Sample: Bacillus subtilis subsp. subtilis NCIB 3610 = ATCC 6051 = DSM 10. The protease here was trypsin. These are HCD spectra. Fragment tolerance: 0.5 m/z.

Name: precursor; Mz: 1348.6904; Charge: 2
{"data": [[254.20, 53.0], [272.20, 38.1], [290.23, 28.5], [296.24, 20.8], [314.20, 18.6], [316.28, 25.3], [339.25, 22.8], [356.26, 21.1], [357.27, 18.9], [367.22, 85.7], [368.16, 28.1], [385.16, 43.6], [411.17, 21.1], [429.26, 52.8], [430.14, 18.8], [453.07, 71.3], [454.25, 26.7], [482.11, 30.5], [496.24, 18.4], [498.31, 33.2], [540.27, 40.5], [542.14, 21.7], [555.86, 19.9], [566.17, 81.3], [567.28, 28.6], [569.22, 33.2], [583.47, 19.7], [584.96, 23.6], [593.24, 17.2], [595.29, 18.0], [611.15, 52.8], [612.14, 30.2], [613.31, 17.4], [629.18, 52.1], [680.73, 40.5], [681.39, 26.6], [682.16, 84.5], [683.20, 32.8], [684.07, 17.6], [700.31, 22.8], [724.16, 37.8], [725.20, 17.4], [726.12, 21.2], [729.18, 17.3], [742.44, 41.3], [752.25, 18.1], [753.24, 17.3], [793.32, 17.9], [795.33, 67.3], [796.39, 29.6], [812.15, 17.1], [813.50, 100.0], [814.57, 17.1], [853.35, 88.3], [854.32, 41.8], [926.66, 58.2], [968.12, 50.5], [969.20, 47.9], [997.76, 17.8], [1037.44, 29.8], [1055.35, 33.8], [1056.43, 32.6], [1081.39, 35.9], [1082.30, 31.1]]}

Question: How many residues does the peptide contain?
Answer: The peptide is 24 residues long.

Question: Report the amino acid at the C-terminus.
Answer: That is arginine (R).

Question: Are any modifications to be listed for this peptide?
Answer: The answer is no.

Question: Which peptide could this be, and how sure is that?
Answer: ALSILDEAIELGINYLDTADLYDR
Match confidence: firm

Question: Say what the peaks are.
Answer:
290.23: y2
453.07: y3
566.17: y4
681.39: y5
752.25: y6
853.35: y7
968.12: y8
1081.39: y9
272.20: b3
385.16: b4
498.31: b5
742.44: b7
813.50: b8
926.66: b9
1055.35: b10
367.22: b4-H2O
595.29: b6-H2O
795.33: b8-H2O
1037.44: b10-H2O
368.16: b4-H2O isotope
454.25: y3 isotope
567.28: y4 isotope
796.39: b8-H2O isotope
814.57: b8 isotope
854.32: y7 isotope
1082.30: y9 isotope